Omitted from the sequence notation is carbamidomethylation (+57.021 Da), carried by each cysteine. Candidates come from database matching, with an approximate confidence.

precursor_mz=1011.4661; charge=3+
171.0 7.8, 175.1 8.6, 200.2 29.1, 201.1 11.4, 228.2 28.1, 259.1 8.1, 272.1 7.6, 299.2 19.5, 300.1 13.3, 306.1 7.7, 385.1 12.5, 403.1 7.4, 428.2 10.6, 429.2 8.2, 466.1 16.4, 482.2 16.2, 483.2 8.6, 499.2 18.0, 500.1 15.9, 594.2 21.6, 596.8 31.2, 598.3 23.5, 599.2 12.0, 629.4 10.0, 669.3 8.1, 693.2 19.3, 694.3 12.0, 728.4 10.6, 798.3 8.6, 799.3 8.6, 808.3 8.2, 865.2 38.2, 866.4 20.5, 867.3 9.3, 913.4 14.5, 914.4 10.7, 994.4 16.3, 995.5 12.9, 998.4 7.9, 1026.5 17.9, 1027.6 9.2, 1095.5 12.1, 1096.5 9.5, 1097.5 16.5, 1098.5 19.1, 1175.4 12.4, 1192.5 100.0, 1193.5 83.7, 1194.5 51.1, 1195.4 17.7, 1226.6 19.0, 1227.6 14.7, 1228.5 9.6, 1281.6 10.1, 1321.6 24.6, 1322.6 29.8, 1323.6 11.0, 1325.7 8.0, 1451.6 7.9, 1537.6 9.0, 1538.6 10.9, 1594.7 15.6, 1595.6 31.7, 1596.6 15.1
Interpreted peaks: {"175.1": "y1+", "306.1": "y2+", "466.1": "y3+", "594.2": "y4+", "693.2": "y5+", "808.3": "y6+", "865.2": "y7+", "994.4": "y8+", "1095.5": "y9+", "1192.5": "y10+", "596.8": "y10++", "1321.6": "y11+", "1537.6": "y13+", "1594.7": "y14+", "228.2": "b2+", "299.2": "b3+", "428.2": "b4+", "499.2": "b5+", "598.3": "b6+", "669.3": "b7+", "913.4": "b9+", "1026.5": "b10+", "1097.5": "b11+", "1226.6": "b12+", "1325.7": "b13+", "1175.4": "y10-NH3+", "1451.6": "y27-NH3++", "482.2": "b5-NH3+", "200.2": "a2+", "998.4": "a10+", "599.2": "b6+ 13C", "866.4": "y7+ 13C", "914.4": "b9+ 13C", "995.5": "y8+ 13C", "1027.6": "b10+ 13C", "1096.5": "y9+ 13C", "1193.5": "y10+ 13C", "1227.6": "b12+ 13C"}
Top candidate: NLAEAVAEDLAEVLGSEEPTEGDVQCMR (confidence 99%)
Chemical formula: C124H202N34O50S2
Calculated mass: 3031.3750 Da
Matched intensity: 67%
Organism: Homo sapiens

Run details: Material from Homo sapiens was analysed. For digestion, trypsin was used. The instrument was Orbitrap Fusion Lumos, and the fragmentation method was HCD. MS2 resolution: low (0.5 m/z tolerance).